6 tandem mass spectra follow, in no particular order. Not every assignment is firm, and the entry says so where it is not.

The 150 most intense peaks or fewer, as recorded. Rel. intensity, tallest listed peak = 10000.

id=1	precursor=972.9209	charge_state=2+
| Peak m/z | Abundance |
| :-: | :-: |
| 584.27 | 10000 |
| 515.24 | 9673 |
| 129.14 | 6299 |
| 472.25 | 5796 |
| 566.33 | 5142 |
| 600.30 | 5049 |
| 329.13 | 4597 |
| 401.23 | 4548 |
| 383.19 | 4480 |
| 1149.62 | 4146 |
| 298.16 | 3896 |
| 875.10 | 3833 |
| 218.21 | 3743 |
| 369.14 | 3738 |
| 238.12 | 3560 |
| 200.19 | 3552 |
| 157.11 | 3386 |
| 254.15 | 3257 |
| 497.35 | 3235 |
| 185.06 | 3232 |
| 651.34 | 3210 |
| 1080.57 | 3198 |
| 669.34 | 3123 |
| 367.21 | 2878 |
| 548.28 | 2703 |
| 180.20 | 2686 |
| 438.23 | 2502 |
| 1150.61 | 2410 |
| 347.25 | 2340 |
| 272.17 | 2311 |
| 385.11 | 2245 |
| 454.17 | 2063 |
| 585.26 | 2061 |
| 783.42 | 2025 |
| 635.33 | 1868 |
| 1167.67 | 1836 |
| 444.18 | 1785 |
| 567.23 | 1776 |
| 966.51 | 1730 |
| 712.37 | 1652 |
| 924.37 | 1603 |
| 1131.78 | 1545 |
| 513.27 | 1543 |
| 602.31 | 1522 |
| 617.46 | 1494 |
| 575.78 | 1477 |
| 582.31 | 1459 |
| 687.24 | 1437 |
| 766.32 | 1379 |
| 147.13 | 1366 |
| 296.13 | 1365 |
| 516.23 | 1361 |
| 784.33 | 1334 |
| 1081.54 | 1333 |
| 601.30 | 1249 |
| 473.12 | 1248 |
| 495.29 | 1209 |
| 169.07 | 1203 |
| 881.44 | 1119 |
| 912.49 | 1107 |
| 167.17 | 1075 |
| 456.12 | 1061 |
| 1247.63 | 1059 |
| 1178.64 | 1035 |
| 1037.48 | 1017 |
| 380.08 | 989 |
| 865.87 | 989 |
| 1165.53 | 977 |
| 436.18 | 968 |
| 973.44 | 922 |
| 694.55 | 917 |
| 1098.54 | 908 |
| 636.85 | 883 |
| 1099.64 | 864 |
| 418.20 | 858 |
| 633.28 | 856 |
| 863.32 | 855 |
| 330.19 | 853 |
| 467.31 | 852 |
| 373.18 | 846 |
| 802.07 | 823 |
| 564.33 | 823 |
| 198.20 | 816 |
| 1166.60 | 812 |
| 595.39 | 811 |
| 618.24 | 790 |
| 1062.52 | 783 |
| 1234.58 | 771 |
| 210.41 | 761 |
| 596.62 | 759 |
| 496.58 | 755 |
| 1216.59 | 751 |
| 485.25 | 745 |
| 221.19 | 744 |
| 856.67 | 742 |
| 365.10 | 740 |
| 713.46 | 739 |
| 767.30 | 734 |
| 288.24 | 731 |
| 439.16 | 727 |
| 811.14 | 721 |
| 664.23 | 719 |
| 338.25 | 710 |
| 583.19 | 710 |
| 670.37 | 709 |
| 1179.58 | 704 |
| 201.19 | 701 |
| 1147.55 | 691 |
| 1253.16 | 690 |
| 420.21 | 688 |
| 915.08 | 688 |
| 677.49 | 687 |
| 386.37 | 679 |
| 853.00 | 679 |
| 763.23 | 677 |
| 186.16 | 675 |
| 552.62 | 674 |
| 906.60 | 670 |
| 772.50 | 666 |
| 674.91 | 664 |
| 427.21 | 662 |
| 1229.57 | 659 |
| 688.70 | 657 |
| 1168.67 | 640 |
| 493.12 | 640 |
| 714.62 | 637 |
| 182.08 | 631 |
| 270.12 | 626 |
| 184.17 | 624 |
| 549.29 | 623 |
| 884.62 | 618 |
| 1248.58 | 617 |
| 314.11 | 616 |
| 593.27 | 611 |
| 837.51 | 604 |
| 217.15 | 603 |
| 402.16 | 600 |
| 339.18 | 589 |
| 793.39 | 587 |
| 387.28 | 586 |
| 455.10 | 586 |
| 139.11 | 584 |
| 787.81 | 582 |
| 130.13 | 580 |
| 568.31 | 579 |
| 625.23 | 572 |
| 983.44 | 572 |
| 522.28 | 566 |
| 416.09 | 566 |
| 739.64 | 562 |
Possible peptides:
1) SPSEAKS[Phospho]PAEAKS[Phospho]PAEAK - probable, 95%
Chemical formula: C75H127N21O35P2 | Share of listed intensity explained: 47%
Labelled peaks:
y1-H2O+ 129.14
y1+ 147.13
a2+ 157.11
b2-H2O+ 167.17
b2+ 185.06
y2-H2O+ 200.19
y2+ 218.21
b3-H2O+ 254.15
b3+ 272.17
y3+ 347.25
a4+ 373.18
b4-H2O+ 383.19
b4+ 401.23
b4+ M+1 402.16
y4+ 418.20
a5+ 444.18
b5-H2O+ 454.17
b5-H2O+ M+1 455.10
b5+ 472.25
b5+ M+1 473.12
y5+ 515.24
y5+ M+1 516.23
b6-H2O+ 582.31
y6-H3PO4+ 584.27
y6-H3PO4+ M+1 585.26
b6+ 600.30
b6+ M+1 601.30
b7-H3PO4+ 669.34
b7-H3PO4+ M+1 670.37
y7-H3PO4+ 712.37
y7-H3PO4+ M+1 713.46
b8-H3PO4+ 766.32
y8-H3PO4+ 783.42
y8-H3PO4+ M+1 784.33
y7-NH3+ 793.39
y8+ 881.44
y9-H3PO4+ 912.49
b10-H3PO4+ 966.51
y10-H3PO4+ 983.44
b11-H3PO4+ 1037.48
y11-H3PO4+ 1080.57
y10+ 1081.54
b12-H3PO4+ 1165.53
b12-H3PO4+ M+1 1166.60
y11+ 1178.64
y11+ M+1 1179.58
y12-H3PO4+ 1247.63
y12-H3PO4+ M+1 1248.58

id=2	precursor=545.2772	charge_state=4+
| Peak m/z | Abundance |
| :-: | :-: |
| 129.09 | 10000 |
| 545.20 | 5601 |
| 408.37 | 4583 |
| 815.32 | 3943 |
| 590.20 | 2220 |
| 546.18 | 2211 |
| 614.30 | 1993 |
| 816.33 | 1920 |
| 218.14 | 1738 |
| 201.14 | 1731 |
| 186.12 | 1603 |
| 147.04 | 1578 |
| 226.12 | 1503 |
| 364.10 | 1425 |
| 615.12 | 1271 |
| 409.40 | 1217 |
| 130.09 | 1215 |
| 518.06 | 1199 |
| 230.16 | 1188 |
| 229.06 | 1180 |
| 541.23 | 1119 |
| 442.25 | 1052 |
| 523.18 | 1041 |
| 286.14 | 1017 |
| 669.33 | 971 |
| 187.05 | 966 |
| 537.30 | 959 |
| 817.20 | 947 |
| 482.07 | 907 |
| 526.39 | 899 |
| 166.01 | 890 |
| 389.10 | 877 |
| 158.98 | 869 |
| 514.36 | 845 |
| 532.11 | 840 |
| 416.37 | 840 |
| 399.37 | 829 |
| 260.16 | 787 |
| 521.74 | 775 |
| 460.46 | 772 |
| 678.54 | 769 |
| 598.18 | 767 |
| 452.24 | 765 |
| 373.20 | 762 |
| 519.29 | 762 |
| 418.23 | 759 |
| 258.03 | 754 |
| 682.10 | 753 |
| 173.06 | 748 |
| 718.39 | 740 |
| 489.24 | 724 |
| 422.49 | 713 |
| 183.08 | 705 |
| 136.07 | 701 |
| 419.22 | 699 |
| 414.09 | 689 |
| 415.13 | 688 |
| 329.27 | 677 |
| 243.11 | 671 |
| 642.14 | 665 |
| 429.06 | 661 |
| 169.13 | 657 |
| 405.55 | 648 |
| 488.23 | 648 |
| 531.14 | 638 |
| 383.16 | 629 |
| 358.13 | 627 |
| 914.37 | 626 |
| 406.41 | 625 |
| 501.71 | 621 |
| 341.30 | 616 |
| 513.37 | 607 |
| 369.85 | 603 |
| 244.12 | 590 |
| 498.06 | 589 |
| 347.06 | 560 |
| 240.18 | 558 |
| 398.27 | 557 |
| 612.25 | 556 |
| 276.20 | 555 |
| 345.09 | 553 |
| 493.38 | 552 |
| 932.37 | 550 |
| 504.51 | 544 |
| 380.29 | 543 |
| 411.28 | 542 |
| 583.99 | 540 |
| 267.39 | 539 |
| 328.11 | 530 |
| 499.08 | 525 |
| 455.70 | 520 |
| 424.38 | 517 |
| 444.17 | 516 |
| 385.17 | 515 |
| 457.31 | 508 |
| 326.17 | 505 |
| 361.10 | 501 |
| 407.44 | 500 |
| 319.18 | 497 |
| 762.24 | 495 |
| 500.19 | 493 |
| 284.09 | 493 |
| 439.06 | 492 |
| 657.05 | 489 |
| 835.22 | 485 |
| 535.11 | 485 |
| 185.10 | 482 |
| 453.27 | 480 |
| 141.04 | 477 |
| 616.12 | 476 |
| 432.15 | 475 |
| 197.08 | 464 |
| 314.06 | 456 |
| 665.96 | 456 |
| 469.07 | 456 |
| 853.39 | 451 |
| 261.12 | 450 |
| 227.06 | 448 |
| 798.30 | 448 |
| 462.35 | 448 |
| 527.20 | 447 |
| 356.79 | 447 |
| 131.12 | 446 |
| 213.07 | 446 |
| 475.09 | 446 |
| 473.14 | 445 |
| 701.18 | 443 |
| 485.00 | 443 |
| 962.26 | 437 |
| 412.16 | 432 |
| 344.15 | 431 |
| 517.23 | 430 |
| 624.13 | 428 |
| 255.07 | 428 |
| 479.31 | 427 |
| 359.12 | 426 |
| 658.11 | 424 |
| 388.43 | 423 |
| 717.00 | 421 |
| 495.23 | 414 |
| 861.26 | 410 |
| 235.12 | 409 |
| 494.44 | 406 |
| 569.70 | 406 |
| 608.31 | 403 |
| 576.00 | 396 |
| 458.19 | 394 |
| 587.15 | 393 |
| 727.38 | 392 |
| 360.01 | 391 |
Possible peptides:
1) GKSASS[Phospho]PKPDTKVPQATAEAK - uncertain, 45%
2) GKS[Phospho]ASSPKPDTKVPQATAEAK - outside chance, 25%
3) GKSAS[Phospho]SPKPDTKVPQATAEAK - outside chance, 20%
4) GKSASSPKPDT[Phospho]KVPQATAEAK - outside chance, 10%
Localization is not certain.
Labelled peaks for the first candidate:
y1-H2O+ 129.09
y1+ 147.04
b2+ 186.12
y2-NH3+ 201.14
y2+ 218.14
b4+ 344.15
y8++ 408.37
y4+ 418.23
b10++ 518.06
y6+ 590.20
b6+ 598.18
y7+ 718.39
y8+ 815.32
y8+ M+1 816.33
y9+ 914.37

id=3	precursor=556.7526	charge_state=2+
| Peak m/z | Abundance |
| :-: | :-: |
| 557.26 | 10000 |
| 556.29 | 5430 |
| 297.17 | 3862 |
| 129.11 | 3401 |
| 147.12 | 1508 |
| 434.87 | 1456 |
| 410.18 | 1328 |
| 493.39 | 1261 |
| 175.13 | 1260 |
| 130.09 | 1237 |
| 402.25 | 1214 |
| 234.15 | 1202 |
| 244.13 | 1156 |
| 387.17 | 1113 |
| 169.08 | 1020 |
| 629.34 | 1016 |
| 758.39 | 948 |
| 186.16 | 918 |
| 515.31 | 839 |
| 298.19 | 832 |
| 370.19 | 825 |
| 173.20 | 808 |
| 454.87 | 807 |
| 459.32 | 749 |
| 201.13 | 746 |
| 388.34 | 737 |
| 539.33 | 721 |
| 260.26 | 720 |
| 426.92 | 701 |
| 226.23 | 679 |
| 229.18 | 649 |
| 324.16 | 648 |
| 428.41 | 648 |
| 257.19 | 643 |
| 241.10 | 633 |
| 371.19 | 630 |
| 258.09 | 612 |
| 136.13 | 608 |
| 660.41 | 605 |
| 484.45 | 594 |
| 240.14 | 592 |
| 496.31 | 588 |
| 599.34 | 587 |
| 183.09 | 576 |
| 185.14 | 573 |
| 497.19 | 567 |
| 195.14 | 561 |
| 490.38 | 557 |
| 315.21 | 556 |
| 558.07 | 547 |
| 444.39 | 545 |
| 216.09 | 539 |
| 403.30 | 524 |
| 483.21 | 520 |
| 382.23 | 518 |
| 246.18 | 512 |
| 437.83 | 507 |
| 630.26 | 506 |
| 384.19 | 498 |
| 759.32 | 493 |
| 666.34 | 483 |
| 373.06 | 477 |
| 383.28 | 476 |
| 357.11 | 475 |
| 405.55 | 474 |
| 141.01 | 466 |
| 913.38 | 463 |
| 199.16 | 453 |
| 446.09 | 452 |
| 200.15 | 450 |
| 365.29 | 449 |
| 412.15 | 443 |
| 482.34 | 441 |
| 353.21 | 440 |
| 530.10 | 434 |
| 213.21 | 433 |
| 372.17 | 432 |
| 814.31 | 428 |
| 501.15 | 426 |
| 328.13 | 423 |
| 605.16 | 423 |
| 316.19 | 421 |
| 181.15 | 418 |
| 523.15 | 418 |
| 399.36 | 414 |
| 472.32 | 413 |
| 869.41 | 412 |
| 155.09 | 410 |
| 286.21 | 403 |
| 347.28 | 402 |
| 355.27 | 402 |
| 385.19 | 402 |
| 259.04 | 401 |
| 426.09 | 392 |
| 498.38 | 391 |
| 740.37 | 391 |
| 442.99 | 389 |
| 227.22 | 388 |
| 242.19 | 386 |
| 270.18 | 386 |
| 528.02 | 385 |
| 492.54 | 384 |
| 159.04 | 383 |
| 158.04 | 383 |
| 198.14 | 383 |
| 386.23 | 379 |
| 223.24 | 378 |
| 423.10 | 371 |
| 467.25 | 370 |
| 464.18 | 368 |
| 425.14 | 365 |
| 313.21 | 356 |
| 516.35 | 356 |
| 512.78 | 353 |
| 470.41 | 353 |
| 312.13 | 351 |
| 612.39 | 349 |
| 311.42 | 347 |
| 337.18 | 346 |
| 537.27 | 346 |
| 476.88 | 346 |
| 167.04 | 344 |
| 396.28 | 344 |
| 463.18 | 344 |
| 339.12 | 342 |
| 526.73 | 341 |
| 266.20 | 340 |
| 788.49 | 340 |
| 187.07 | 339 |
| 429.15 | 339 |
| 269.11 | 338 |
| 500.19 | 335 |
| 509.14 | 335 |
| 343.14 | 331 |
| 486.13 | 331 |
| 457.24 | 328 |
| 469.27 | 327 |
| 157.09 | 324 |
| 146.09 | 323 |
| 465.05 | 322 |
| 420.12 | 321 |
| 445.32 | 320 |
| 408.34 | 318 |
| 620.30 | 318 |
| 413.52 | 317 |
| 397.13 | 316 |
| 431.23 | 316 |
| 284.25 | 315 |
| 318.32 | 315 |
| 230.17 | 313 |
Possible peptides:
1) AGQENIS[Phospho]VSK - favoured, 80%
2) AGQENISVS[Phospho]K - outside chance, 20%
Localization is not certain.
Labelled peaks for the first candidate:
b2+ 129.11
y1+ 147.12
a3+ 229.18
y2+ 234.15
b3-NH3+ 240.14
b3+ 257.19
y4-H3PO4+ 402.25
y5-H3PO4+ 515.31
y5-H3PO4+ M+1 516.35
y6-H3PO4+ 629.34
y6-H3PO4+ M+1 630.26
y7-H3PO4+ 758.39
y7-H3PO4+ M+1 759.32

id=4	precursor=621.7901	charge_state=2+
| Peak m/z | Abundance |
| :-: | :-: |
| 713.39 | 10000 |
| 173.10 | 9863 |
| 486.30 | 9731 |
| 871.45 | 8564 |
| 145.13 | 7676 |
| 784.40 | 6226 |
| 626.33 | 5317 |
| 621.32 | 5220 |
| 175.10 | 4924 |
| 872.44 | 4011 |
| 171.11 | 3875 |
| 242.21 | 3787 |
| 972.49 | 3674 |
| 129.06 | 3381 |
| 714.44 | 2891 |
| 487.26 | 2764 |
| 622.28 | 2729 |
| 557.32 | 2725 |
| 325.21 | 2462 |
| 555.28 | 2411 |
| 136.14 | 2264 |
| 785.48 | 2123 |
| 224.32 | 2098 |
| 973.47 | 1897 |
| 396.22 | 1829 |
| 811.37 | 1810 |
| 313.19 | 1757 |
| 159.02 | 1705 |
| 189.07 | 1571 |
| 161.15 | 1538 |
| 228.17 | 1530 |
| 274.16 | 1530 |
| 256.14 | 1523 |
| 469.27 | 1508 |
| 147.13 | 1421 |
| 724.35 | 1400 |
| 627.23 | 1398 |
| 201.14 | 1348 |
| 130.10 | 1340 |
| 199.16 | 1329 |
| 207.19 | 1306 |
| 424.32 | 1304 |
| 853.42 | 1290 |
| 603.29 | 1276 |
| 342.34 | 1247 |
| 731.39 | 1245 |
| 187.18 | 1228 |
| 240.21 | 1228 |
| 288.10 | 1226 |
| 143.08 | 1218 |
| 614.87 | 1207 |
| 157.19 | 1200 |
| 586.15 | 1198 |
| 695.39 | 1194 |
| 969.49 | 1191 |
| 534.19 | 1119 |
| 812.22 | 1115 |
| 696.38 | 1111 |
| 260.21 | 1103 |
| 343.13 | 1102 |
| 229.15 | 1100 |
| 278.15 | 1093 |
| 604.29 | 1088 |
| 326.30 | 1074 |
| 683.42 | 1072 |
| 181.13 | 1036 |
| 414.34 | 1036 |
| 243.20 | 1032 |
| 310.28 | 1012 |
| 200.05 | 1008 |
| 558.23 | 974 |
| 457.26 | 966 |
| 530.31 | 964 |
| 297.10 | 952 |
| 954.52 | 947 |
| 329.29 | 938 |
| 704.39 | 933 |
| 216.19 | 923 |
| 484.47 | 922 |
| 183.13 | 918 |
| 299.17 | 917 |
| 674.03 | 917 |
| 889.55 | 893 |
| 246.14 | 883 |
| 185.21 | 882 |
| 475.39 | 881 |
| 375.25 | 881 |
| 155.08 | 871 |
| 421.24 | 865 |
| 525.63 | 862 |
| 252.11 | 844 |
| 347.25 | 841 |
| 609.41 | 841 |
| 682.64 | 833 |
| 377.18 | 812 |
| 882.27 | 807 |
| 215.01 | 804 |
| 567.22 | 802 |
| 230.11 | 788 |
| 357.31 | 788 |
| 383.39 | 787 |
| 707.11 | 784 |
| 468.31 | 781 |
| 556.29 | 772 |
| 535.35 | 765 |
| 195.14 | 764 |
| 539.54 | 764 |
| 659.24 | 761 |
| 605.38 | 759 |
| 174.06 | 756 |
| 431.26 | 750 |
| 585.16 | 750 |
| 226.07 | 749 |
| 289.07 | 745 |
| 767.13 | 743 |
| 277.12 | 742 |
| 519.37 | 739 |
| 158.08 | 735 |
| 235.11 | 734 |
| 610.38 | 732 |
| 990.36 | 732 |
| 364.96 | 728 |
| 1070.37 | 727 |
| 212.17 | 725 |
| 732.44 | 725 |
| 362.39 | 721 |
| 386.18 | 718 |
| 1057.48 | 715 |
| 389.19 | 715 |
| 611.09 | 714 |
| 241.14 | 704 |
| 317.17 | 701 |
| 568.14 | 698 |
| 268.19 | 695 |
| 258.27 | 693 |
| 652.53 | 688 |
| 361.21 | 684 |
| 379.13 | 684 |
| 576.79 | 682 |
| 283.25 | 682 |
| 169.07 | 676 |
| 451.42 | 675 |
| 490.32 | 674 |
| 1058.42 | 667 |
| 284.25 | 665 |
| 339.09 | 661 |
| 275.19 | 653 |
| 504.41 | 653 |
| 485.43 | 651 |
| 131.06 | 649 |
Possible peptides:
1) TATSASAS[Phospho]PTLR - secure, 99%
Chemical formula: C47H84N15O22P | Share of listed intensity explained: 44%
Labelled peaks:
a2+ 145.13
b2-H2O+ 155.08
y1-H2O+ 157.19
b2+ 173.10
y1+ 175.10
a3+ 246.14
b3-H2O+ 256.14
b3+ 274.16
y2+ 288.10
b4+ 361.21
y3+ 389.19
y4-H2O+ 468.31
y4+ 486.30
y4+ M+1 487.26
b6+ 519.37
y5-H3PO4+ 555.28
y5-H3PO4+ M+1 556.29
y6-H3PO4+ 626.33
y6-H3PO4+ M+1 627.23
b8-H3PO4+ 659.24
y7-H3PO4+ 713.39
y7-H3PO4+ M+1 714.44
y6+ 724.35
y8-H3PO4+ 784.40
y8-H3PO4+ M+1 785.48
y7+ 811.37
y7+ M+1 812.22
y9-H3PO4+ 871.45
y9-H3PO4+ M+1 872.44
y8+ 882.27
y9+ 969.49
y10-H3PO4+ 972.49
y10-H3PO4+ M+1 973.47
y10+ 1070.37

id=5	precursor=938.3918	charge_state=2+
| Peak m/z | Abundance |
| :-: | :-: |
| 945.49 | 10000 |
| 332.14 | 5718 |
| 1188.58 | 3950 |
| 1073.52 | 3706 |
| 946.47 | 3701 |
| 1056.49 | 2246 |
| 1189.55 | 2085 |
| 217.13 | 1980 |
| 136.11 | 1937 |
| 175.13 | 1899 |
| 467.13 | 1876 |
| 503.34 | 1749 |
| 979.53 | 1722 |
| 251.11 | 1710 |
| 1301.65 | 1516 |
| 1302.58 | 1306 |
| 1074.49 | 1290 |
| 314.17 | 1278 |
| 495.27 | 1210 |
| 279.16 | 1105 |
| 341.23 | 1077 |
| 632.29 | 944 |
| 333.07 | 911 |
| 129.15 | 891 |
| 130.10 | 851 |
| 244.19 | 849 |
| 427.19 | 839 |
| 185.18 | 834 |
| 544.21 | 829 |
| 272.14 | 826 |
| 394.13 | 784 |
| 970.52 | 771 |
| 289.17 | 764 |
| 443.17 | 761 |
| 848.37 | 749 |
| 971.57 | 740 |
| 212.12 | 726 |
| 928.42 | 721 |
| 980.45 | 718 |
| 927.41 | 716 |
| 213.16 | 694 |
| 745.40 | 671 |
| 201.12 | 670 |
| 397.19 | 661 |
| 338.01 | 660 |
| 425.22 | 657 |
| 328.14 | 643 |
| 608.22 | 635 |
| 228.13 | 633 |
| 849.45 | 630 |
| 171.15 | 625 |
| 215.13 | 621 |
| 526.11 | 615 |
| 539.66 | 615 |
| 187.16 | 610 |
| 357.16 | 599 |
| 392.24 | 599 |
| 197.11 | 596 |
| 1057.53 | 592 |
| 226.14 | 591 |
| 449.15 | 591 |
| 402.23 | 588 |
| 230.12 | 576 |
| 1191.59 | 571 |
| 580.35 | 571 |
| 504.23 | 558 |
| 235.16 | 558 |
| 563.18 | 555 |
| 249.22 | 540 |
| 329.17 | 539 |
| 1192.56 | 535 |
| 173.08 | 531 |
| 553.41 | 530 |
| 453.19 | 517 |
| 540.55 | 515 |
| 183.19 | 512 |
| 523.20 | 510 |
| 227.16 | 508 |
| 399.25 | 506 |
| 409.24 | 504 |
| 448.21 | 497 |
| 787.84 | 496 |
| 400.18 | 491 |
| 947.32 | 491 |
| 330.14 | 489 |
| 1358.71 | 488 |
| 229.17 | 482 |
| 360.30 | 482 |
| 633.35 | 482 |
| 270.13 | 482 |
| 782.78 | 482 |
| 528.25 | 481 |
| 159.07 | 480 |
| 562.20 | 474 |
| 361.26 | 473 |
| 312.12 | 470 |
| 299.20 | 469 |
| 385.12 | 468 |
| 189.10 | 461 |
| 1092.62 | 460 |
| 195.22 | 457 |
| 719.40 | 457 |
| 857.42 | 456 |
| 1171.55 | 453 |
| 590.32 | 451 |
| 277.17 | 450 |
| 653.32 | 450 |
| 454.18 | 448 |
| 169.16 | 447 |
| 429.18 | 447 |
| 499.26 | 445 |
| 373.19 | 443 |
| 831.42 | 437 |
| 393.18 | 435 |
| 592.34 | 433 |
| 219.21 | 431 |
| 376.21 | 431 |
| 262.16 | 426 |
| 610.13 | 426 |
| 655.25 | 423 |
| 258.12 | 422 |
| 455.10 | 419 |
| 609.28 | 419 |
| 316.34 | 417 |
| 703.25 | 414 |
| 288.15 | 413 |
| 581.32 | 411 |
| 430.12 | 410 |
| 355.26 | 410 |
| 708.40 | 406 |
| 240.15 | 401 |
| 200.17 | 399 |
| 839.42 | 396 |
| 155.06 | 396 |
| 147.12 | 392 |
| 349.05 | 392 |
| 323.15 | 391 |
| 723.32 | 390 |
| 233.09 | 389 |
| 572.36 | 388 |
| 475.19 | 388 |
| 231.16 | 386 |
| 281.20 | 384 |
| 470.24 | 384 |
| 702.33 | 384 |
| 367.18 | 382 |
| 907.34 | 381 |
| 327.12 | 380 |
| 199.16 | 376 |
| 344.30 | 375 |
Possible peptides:
1) TDDY[Phospho]LDQPCLETINR - probable, 95%
Chemical formula: C75H119N20O32PS | Share of listed intensity explained: 42%
Labelled peaks:
y1+ 175.13
a2+ 189.10
b2-H2O+ 199.16
b2+ 217.13
y2-NH3+ 272.14
y2+ 289.17
b3-H2O+ 314.17
b3+ 332.14
y3+ 402.23
y4+ 503.34
y4+ M+1 504.23
y5+ 632.29
y5+ M+1 633.35
y6+ 745.40
y7-NH3+ 831.42
y7+ 848.37
y8-NH3+ 928.42
y8+ 945.49
y8+ M+1 946.47
y9-NH3+ 1056.49
y9-NH3+ M+1 1057.53
y9+ 1073.52
y9+ M+1 1074.49
y10-NH3+ 1171.55
y10+ 1188.58
y10+ M+1 1189.55
y11+ 1301.65
y11+ M+1 1302.58

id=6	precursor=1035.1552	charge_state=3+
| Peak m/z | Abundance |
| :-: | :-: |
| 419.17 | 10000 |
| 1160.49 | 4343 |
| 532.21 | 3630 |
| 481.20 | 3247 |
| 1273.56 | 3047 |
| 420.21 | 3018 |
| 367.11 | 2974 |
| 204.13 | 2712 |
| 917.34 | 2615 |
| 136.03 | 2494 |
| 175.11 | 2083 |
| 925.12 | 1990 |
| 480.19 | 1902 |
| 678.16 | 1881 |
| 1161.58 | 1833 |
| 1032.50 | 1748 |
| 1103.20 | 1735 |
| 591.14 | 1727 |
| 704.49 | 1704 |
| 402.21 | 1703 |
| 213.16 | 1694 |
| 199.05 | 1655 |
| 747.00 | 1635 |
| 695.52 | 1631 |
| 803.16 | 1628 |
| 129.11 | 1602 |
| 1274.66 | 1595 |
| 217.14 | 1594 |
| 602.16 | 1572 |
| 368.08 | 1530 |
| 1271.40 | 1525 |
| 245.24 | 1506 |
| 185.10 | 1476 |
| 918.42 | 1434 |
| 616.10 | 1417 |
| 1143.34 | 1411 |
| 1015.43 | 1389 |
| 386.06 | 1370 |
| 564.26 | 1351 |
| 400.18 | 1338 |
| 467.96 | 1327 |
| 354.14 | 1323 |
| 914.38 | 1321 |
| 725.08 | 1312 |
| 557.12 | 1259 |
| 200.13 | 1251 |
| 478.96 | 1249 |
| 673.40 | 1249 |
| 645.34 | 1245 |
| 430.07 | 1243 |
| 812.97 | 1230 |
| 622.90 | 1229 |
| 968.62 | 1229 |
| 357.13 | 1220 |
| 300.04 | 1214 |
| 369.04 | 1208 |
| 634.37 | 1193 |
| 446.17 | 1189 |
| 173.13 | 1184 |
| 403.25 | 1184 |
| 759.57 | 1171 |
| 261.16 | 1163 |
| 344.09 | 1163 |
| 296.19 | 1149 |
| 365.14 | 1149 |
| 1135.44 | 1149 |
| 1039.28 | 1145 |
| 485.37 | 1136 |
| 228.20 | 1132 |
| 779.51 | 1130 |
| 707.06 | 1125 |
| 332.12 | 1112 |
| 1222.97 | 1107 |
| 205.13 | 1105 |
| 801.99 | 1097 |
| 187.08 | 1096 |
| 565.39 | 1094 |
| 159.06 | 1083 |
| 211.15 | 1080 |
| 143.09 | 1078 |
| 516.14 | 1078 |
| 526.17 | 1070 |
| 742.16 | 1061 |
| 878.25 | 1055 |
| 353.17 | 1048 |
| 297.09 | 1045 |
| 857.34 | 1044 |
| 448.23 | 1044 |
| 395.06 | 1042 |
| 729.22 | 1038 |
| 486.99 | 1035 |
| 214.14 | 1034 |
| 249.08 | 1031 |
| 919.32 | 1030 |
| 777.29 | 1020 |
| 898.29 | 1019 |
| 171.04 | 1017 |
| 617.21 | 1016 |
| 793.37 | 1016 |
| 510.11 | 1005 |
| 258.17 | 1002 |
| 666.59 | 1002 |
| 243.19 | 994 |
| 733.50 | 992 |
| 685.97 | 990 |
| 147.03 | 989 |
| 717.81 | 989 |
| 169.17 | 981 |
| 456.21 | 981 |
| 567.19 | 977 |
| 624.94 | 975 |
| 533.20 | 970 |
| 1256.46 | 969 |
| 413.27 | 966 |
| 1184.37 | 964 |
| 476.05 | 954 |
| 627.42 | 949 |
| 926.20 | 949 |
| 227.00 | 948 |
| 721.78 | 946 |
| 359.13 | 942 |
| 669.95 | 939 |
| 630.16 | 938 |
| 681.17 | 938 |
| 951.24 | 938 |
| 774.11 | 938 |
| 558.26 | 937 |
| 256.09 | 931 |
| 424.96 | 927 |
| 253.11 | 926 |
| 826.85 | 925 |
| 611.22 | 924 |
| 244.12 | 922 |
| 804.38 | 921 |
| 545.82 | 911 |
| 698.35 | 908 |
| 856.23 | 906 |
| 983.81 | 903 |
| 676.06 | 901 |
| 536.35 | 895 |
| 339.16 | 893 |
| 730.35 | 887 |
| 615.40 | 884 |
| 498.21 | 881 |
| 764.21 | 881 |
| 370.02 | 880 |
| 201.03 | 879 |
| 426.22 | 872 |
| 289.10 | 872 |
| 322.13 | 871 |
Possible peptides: none found

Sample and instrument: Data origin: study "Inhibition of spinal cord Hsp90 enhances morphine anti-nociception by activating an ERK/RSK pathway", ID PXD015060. The sample was taken from Mus musculus. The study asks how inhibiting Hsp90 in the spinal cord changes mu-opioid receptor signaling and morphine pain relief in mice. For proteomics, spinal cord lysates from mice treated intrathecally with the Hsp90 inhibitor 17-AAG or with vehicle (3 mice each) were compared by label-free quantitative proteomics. Measurements were performed with Orbitrap Fusion Lumos as the instrument. Fragments were measured at unit resolution, so match them within 0.5 m/z.